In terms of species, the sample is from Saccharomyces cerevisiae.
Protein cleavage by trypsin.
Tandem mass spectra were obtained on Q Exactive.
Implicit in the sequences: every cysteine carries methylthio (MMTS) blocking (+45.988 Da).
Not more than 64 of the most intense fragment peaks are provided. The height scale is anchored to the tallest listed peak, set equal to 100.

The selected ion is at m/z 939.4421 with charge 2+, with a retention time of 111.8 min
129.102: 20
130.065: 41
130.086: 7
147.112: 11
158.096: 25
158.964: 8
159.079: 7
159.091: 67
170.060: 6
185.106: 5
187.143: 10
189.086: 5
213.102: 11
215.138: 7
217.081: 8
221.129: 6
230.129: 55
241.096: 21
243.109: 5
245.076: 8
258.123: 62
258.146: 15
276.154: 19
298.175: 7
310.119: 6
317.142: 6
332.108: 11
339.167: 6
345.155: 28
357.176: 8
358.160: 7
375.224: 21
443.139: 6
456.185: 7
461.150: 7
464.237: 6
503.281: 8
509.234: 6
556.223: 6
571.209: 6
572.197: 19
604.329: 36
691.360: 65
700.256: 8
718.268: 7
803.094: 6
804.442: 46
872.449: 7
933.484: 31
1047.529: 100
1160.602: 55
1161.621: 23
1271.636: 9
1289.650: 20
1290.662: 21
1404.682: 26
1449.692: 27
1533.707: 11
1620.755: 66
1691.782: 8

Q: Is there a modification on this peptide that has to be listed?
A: No, none.

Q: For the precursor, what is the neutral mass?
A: Subtract 1.00728 from the m/z and multiply the result by 2: 1876.870 Da.

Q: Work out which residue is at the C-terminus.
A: The residue is lysine (K).

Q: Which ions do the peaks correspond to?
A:
y1 +K: 147.112
y2 +E: 276.154
y3 +V: 375.224
y4 +Q: 503.281
y5 +T: 604.329
y6 +S: 691.360
y7 +L: 804.442
y8 +E: 933.484
y9 +N: 1047.529
y10 +I: 1160.602
y11 +E: 1289.650
y12 +D: 1404.682
y14 +SE: 1620.755
y15 +A: 1691.782
b2 +WA: 258.123
b3 +S: 345.155
b6 +EDE: 718.268
y1-H2O: 129.102
y1-NH3: 130.086
y2-H2O: 258.146
y11-H2O: 1271.636
b4-H2O: 456.185
b5-H2O: 571.209
b6-H2O: 700.256
a2: 230.129
int ST: 189.086
int SE: 217.081
int ED: 245.076
int STQ: 317.142
int SED: 332.108
int EIN-H2O: 339.167
int EIN: 357.176
int DEI: 358.160
int SEDE: 461.150
immonium W: 159.091
y11 13C: 1290.662

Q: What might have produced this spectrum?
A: WASEDEINELSTQVEK
Match confidence: near certain